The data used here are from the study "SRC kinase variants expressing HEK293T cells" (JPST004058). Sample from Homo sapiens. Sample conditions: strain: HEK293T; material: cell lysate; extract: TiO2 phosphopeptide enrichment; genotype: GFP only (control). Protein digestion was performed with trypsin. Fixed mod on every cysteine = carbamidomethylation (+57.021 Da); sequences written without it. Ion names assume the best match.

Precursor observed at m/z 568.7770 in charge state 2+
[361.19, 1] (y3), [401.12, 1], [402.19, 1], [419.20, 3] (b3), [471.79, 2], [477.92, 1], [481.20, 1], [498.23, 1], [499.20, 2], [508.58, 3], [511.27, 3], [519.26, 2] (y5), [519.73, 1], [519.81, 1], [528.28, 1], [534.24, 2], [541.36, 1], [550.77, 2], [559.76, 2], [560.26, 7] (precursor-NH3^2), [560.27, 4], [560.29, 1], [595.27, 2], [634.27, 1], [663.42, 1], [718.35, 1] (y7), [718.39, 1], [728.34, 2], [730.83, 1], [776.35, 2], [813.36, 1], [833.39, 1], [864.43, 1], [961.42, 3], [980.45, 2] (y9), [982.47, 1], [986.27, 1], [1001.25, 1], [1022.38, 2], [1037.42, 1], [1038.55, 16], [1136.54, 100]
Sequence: RFDAQTGADR (very likely)
Mods: none; Chemical formula: C46H73N17O17; Monoisotopic mass: 1135.5370 Da; Precursor error: +2.1 ppm; Matched intensity: 9%; Bond coverage: 4 of 9; From protein: 26S proteasome regulatory subunit 6B (PSMC4, P43686); Position in protein: 274-283; Protein's organism: Homo sapiens; Measured neutral mass: 1135.539 Da